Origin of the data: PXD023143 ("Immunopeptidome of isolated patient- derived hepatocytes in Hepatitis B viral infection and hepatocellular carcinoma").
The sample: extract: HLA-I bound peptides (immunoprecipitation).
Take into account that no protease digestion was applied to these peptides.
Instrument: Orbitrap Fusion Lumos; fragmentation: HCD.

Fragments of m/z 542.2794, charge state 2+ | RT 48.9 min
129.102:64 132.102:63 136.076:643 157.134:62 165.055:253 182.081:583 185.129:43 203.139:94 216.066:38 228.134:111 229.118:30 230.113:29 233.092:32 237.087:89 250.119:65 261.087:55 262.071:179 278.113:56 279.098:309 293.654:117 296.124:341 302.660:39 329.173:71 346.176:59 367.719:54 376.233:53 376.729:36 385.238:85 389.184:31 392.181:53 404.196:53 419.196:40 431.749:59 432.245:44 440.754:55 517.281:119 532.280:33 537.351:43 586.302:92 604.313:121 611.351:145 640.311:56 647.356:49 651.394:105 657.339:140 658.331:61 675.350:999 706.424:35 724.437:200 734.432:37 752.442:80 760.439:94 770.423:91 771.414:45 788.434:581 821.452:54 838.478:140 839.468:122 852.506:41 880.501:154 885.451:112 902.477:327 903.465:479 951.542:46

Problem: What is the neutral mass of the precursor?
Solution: With 1.00728 as the proton mass, (m/z − 1.00728) × 2 = 1082.544 Da.

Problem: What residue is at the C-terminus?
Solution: Tyrosine, i.e. Y.

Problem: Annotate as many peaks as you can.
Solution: 182.08 (y1 +Y), 296.12 (y2 +N), 404.20 (b3 +KQM[Oxidation]), 517.28 (b4 +L), 604.31 (b5 +S), 302.66 (b5²⁺), 675.35 (b6 +A), 788.43 (b7 +L), 902.48 (b8 +N), 278.11 (y2-H2O), 279.10 (y2-NH3), 392.18 (y3-NH3), 586.30 (b5-H2O), 293.65 (b5-H2O²⁺), 611.35 (b6-CH4SO), 657.34 (b6-H2O), 329.17 (b6-H2O²⁺), 724.44 (b7-CH4SO), 770.42 (b7-H2O), 771.41 (b7-NH3), 838.48 (b8-CH4SO), 885.45 (b8-NH3), 647.36 (a6), 760.44 (a7), 157.13 (int. AL-CO), 185.13 (int. AL), 228.13 (int. LN), 389.18 (int. QM[Oxidation]L), 419.20 (int. M[Oxidation]LSA), 136.08 (imm Y)

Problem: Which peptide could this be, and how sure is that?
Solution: KQM[Oxidation]LSALNY
Estimated confidence: 0.99

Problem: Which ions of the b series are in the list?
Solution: b3, b4, b5, b6, b7 and b8.

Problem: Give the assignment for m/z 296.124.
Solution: It is y2 at m/z 296.124: the last 2 residues (NY), charge 1+.

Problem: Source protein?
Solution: Protein mono-ADP-ribosyltransferase PARP14 (PARP14, Q460N5), residues 590 to 598.